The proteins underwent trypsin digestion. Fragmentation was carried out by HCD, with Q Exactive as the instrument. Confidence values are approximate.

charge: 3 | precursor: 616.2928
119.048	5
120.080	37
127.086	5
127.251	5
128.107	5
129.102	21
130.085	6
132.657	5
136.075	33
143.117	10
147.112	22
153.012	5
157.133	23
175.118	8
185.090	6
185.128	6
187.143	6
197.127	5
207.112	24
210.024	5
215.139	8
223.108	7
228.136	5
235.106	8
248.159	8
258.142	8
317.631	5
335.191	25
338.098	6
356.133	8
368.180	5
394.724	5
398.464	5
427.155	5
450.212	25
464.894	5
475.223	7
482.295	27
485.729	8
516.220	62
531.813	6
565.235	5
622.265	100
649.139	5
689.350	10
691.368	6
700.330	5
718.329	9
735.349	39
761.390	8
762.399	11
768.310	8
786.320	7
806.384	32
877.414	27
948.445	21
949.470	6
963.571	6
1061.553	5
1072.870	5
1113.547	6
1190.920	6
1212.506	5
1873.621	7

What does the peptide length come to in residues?
Length: 18 residues.

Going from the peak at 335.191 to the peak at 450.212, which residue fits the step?
The match is aspartate (D): gap 115.021, residue mass 115.027.

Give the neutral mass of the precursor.
1845.857 Da, i.e. (m/z − 1.00728) × 3.

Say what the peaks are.
129.102 y1-18 | 130.085 y1-17 | 136.075 imm Y | 147.112 y1 | 157.133 internal AL-28 | 185.128 internal AL | 207.112 a2 | 235.106 b2 | 248.159 y2 | 335.191 y3 | 368.180 y7^2 | 450.212 y4 | 565.235 y5 | 622.265 y6 | 718.329 y7-17 | 735.349 y7 | 768.310 b7-18 | 786.320 b7 | 806.384 y8 | 877.414 y9 | 948.445 y10 | 1061.553 y11

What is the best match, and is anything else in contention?
YATEYSALAAAIGDDSTK, probability 99%

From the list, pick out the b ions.
b2 and b7.

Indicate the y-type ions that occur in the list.
y1, y2, y3, y4, y5, y6, y7, y8, y9, y10 and y11.

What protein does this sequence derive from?
Glutamate dehydrogenase 2 (glud2, Q54VI3, Dictyostelium discoideum), residues 390 to 407.